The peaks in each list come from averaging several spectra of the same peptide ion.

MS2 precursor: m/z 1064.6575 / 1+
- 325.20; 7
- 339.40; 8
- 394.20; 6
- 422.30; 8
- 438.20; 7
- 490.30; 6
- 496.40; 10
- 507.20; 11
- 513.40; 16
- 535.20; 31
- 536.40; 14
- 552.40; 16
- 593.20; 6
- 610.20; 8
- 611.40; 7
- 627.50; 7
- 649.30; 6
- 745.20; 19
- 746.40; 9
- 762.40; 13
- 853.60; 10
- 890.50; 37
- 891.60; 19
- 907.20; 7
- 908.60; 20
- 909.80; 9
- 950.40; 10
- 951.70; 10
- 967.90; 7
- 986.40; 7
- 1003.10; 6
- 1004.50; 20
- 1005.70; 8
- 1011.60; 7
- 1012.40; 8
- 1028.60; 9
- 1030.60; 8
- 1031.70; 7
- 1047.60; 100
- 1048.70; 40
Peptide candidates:
1. PNLINPIKR	very high, 99%
Mods: none | Molecular formula: C48H85N15O12 | Calculated monoisotopic mass: 1063.6502 Da | Matched intensity: 45% | Bonds covered: 4 of 8 | Species: Rattus norvegicus | Stretches of unproven order: P1-N2, L3-N5, P6-I7
Assigned peaks: y4-NH3 at 496.40, y4 at 513.40, b5-NH3 at 535.20, b5 at 552.40, b7 at 762.40, y7 at 853.60, b8 at 890.50, b8 M+1 at 891.60, prec-NH3 at 1047.60

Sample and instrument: This one is from Rattus norvegicus. The data were collected using CID fragmentation. Low-resolution MS/MS; allow 0.5 m/z on fragment masses.